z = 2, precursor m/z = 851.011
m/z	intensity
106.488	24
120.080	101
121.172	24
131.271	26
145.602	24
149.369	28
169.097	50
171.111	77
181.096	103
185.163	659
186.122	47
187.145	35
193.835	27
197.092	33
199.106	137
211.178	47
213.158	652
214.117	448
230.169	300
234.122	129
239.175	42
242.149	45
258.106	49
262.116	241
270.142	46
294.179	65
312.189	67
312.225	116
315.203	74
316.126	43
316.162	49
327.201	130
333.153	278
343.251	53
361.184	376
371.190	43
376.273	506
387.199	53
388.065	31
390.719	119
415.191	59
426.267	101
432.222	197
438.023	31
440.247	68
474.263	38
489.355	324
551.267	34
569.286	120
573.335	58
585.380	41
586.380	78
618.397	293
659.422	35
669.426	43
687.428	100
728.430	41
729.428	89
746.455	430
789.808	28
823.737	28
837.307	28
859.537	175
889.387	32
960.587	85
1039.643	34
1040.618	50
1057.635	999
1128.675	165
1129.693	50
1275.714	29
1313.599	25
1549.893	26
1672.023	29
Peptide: VIVNFAPTIQEIK[+229.1629] (0.99)
Modifications: a TMT 6/10/11-plex tag on K13
Share of listed intensity explained: 84%
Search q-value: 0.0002
Protein match: Neuronal growth regulator 1 (Negr1, Q80Z24)
Organism: Mus musculus
Fragment matches:
mz,ion
376.273,y(1)+
489.355,y(2)+
618.397,y(3)+
746.455,y(4)+
859.537,y(5)+
960.587,y(6)+
1057.635,y(7)+
1128.675,y(8)+
213.158,b(2)+
312.225,b(3)+
426.267,b(4)+
573.335,b(5)+
729.428,y(4)-NH3+
1040.618,y(7)-NH3+
185.163,a(2)+
169.097,internal AP
171.111,internal PT-CO
181.096,internal PT-H2O
186.122,internal VN-CO
199.106,internal PT
214.117,internal VN
234.122,internal NF-CO
242.149,internal IQ
258.106,internal QE
262.116,internal NF
270.142,internal APT
294.179,internal PTI-H2O
312.189,internal PTI
316.162,internal FAP
327.201,internal IVN
333.153,internal NFA
361.184,internal VNF
371.190,internal IQE
432.222,internal VNFA
440.247,internal PTIQ
569.286,internal PTIQE
120.080,imm. F
230.169,cleaved tag

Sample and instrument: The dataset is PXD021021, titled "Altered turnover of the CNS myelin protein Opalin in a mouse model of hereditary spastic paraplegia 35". The sample analysed here came from Mus musculus. Experimental condition: material: brain myelin; mixed conditions: wild type and FA2H knockout at 6, 13 and 17 months. Digestion enzyme: trypsin. Instrument used: LTQ Orbitrap Velos. Fragment peaks have been charge-reduced to 1+ wherever their charge could be determined.